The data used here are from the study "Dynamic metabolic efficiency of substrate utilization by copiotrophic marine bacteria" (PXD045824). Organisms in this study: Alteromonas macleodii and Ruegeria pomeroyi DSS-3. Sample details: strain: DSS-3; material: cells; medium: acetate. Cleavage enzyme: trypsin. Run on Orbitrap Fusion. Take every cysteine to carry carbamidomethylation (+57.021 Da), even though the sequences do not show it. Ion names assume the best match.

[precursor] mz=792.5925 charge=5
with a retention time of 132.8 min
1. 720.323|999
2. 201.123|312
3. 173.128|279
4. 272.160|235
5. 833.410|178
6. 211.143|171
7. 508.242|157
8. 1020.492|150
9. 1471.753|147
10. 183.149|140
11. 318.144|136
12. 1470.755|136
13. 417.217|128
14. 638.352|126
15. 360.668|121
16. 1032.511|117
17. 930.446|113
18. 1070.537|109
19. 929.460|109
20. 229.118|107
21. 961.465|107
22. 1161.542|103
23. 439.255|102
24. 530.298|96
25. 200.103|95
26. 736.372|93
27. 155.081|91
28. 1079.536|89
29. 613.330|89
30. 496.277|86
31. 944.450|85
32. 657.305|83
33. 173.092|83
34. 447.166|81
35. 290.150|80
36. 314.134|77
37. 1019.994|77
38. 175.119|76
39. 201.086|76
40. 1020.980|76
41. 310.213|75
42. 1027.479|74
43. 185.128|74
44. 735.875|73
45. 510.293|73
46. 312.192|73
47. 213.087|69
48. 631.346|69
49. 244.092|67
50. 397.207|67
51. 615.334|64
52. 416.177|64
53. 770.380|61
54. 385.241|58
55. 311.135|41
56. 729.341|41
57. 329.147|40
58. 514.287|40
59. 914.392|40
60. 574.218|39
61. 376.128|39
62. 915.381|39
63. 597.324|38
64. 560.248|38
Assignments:
m/z 508.242: y4
m/z 720.323: y6 +PD
m/z 360.668: y6^2+
m/z 833.410: y7 +I
m/z 961.465: y8 +Q
m/z 1032.511: y9 +A
m/z 1161.542: y10 +E
m/z 1470.755: y13 +PLV
m/z 735.875: y13^2+
m/z 201.123: b2 +TV
m/z 272.160: b3 +A
m/z 385.241: b4 +L
m/z 514.287: b5 +E
m/z 615.334: b6 +T
m/z 929.460: b9 +AQD
m/z 944.450: y8-NH3
m/z 496.277: b5-H2O
m/z 597.324: b6-H2O
m/z 173.128: a2
m/z 155.081: int(PG)
m/z 173.092: int(TA)
m/z 183.149: int(PI-CO)
m/z 185.128: int(AL)
m/z 200.103: int(AQ)
m/z 201.086: int(EA)
m/z 211.143: int(PI)
m/z 213.087: int(DP)
m/z 229.118: int(VE)
m/z 244.092: int(QD)
m/z 310.213: int(PLV)
m/z 311.135: int(EAQ-H2O)
m/z 312.192: int(PIT)
m/z 314.134: int(PDT)
m/z 318.144: int(PGY)
m/z 329.147: int(EAQ)
m/z 376.128: int(TCN)
m/z 416.177: int(TAQD)
m/z 439.255: int(PLVE)
m/z 447.166: int(TCNA)
m/z 510.293: int(PLVEA)
m/z 530.298: int(PGYVL)
m/z 574.218: int(PDTME)
m/z 631.346: int(PGYVLT)
m/z 638.352: int(PLVEAQ)
m/z 657.305: int(PITCNA)
m/z 736.372: y13^2+ isotope
m/z 1471.753: y13 isotope
Top candidate: TVALETAQDPITCNAICPGYVLTPLVEAQIPDTMEK
Match probability: 90%
Modified residues: only the fixed ones
Calculated monoisotopic mass: 3957.9414 Da
Precursor mass error: -3.9 ppm
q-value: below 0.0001
From protein: D-beta-hydroxybutyrate dehydrogenase (bdh-1, Q5LRR0)
Protein positions: 165-200
Protein's organism: Ruegeria pomeroyi
Neutral mass: 3957.926 Da